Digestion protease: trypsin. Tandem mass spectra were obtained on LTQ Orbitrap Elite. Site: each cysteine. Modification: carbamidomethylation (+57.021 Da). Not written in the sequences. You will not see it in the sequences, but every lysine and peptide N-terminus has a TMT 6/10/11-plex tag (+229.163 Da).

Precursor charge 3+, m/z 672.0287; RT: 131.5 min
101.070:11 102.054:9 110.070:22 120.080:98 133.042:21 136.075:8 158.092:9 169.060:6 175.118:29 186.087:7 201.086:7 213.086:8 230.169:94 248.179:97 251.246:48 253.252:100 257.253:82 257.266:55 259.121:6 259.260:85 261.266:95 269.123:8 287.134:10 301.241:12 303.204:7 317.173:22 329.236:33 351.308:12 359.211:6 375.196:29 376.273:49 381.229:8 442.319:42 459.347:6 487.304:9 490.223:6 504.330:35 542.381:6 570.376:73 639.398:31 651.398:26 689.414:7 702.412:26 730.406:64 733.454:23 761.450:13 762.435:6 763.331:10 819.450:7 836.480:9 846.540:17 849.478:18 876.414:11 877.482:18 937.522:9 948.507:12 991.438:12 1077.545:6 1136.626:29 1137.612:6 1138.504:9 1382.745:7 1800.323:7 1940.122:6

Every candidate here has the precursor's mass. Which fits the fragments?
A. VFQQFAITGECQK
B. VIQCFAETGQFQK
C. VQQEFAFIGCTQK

B fits best. How many b and y ions match? 3 for A, 12 for B and 3 for C.

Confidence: 0.99
Matched peaks:
101.070 → Imm-Q
102.054 → Imm-E
120.080 → Imm-F
133.042 → Imm-C(cam)
230.169 → whole tag
269.123 → int. TGQ-H2O
287.134 → int. TGQ
301.241 → a1
329.236 → b1
376.273 → y1
442.319 → b2
487.304 → y2-NH3
504.330 → y2
542.381 → a3
570.376 → b3
651.398 → y3
702.412 → a4
730.406 → b4
761.450 → y4-H2O
762.435 → y4-NH3
819.450 → y5-NH3
836.480 → y5
849.478 → a5
877.482 → b5
937.522 → y6
948.507 → b6
1077.545 → b7